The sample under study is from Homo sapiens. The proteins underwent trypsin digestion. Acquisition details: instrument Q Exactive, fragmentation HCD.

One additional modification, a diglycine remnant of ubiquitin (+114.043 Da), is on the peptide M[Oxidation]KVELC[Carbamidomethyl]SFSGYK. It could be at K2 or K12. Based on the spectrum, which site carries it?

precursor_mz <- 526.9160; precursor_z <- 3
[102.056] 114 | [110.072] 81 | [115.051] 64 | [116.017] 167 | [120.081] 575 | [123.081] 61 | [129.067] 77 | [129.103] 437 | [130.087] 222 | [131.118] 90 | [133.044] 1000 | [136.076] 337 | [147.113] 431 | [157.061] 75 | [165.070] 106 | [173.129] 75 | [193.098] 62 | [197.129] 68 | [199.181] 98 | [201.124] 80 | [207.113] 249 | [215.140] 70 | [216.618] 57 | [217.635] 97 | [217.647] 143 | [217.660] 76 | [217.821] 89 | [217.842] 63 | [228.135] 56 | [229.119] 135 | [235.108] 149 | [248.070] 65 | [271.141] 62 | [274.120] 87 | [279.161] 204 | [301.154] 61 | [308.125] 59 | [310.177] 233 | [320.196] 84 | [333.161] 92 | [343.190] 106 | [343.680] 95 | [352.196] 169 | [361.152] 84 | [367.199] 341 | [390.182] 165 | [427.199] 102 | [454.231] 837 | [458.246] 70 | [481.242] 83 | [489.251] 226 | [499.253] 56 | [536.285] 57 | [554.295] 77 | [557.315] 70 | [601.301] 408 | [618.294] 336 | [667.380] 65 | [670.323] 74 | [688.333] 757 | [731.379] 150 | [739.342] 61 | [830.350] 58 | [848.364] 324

y1 at 147.113, y4 at 454.231 and y6 at 688.333 can be matched with the modification on K2, but not with it on K12. Assigned site K2: M[Oxidation]K[GG]VELC[Carbamidomethyl]SFSGYK.

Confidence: 99%
Marked peaks: immonium E = 102.056, immonium F = 120.081, y1-H2O = 129.103, y1-NH3 = 130.087, immonium C(cam) = 133.044, immonium Y = 136.076, y1 = 147.113, internal-VE-CO = 201.124, internal-SF-CO = 207.113, internal-VE = 229.119, internal-SF = 235.108, internal-C[Carbamidomethyl]S = 248.070, y5++ = 301.154, internal-SGY = 308.125, y2 = 310.177, y3 = 367.199, b2 = 390.182, y4 = 454.231, b3 = 489.251, b4-CH4SO = 554.295, y5 = 601.301, b4 = 618.294, b5-CH4SO = 667.380, y6-H2O = 670.323, y6 = 688.333, b5 = 731.379, y7-H2O = 830.350, y7 = 848.364